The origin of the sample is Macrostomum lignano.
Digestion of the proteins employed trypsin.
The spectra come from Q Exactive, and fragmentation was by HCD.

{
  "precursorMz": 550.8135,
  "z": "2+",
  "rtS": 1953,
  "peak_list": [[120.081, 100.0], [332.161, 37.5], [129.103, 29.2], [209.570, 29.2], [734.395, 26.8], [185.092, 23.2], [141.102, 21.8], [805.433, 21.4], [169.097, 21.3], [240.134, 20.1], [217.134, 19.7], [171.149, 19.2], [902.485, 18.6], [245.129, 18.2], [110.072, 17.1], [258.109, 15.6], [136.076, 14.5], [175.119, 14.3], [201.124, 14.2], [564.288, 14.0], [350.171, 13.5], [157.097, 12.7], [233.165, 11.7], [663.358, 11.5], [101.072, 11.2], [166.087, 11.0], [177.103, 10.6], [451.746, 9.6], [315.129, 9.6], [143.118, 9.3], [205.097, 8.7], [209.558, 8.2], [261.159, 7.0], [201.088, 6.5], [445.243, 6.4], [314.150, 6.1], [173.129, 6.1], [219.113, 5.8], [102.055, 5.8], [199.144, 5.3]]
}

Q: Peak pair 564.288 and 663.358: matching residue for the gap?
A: The observed gap, 99.070, agrees with the residue mass of valine (V), 99.068.

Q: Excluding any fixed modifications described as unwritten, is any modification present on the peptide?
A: None to report.

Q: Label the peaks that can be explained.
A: y1 +R (175.119), y5 (564.288), y6 +V (663.358), y7 +A (734.395), y8 +A (805.433), y9 +P (902.485), y9^2+ (451.746), b2 +VV (199.144), a2 (171.149), int. PAA (240.134), immonium F (120.081)

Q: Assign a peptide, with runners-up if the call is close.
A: VVPAAVNAFGR
Certainty: 99%

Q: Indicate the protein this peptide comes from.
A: Uncharacterized protein (BOX15_Mlig004297g2, A0A267H3Q9), residues 76 to 86.

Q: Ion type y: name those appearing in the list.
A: y1, y5, y6, y7, y8 and y9.